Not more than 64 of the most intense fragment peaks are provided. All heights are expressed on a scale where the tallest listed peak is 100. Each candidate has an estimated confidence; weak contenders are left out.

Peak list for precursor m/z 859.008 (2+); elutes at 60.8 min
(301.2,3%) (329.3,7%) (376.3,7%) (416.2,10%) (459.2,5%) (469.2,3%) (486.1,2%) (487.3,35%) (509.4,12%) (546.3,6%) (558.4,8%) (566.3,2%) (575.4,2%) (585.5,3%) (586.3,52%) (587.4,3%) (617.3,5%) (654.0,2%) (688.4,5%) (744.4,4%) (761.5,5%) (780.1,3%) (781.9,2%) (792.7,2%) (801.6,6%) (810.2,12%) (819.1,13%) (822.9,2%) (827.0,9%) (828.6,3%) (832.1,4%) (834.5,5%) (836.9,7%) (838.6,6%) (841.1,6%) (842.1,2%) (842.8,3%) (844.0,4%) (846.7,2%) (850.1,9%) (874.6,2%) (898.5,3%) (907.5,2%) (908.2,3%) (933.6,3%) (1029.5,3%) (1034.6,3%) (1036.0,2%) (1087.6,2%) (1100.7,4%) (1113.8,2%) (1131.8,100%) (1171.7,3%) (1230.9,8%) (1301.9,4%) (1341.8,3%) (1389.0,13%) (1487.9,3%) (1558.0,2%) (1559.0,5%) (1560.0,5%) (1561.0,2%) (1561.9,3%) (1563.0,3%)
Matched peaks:
a1: 301.2
b1: 329.3
y1: 376.3
b2: 416.2
a3: 459.2
b3-H2O: 469.2
b3: 487.3
y2: 546.3
a4: 558.4
b4: 586.3
b4 iso1: 587.4
y3: 617.3
y4: 688.4
y5-H2O: 801.6
precursor-H2O++: 850.1
b7: 898.5
y6: 933.6
b8: 1029.5
y7: 1034.6
b9: 1100.7
y8: 1131.8
b10: 1171.7
y9: 1230.9
y10: 1301.9
b11: 1341.8
y11: 1389.0
Proposed peptide: (+229.16)-VSAVPTNMAAK(+42.01)K(+229.16), probability 99%
Mods: a TMT 6/10/11-plex tag on the N-terminus, acetylation on K11 and a TMT 6/10/11-plex tag on K12 | Theoretical neutral mass: 1716.0010 Da | Bonds covered: 11 of 11 | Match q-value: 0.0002 | Protein's organism: Homo sapiens | Measured neutral mass: 1716.001 Da | Stretches of unproven order: none

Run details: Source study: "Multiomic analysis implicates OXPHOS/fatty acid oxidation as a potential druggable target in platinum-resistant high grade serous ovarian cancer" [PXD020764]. Sample species: Homo sapiens. Sample details: material: cells; health: high grade serous ovarian cancer; extract: acetyl-lysine peptide enrichment (acetylome); multiplexed conditions: cell line pairs (platinum-sensitive and resistant), carboplatin 8 h, 24 h or vehicle, plus bridge channel. enzyme=trypsin. The spectra come from Orbitrap Fusion, and fragmentation was by CID. MS2 resolution: low (0.5 m/z tolerance).